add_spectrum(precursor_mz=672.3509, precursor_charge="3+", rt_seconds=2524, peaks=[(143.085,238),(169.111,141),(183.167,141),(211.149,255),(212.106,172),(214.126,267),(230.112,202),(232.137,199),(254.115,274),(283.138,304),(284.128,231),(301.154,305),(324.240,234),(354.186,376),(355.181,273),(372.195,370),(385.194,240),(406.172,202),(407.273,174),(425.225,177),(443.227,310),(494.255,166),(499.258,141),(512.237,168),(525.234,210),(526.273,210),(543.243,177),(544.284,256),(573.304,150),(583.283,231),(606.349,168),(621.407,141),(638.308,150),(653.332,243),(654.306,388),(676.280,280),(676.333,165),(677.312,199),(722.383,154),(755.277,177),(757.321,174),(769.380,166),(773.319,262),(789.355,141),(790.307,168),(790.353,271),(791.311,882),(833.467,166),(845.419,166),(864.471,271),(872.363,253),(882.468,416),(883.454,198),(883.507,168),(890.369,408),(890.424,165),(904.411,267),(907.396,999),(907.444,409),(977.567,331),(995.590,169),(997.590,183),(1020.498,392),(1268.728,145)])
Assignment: AAASAATQPLLLPSSTSTDNV - 99%
Mods: none | Formula: C85H143N23O33 | Calculated monoisotopic mass: 2014.0219 Da | Bonds covered: 11 of 20 | Precursor neutral mass: 2014.031 Da | Order not shown by the fragments: Q8-P9, P13-D19, N20-V21
Interpreted peaks:
143.085 b2
211.149 int(PL)
214.126 b3
232.137 y2
283.138 b4-H2O
301.154 b4
354.186 b5-H2O
372.195 b5
425.225 b6-H2O
443.227 b6
526.273 b7-H2O
544.284 b7
621.407 int(PLLLPS)
654.306 b8-H2O
769.380 b9
864.471 b10-H2O
882.468 b10
890.369 y9-NH3
907.396 y9
977.567 b11-H2O
995.590 b11
1020.498 y10

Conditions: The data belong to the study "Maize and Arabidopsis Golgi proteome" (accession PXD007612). Organisms in this study: Arabidopsis thaliana and Zea mays. The study compares the proteomes of ER and Golgi membranes isolated by flotation centrifugation from etiolated maize coleoptiles and young Arabidopsis leaves, focusing on cell wall synthesis enzymes. Maize Golgi membranes were further separated by free-flow electrophoresis into fractions to examine how the proteins are distributed across them. Proteins were cut into peptides with trypsin. The instrument in this experiment was TripleTOF 5600.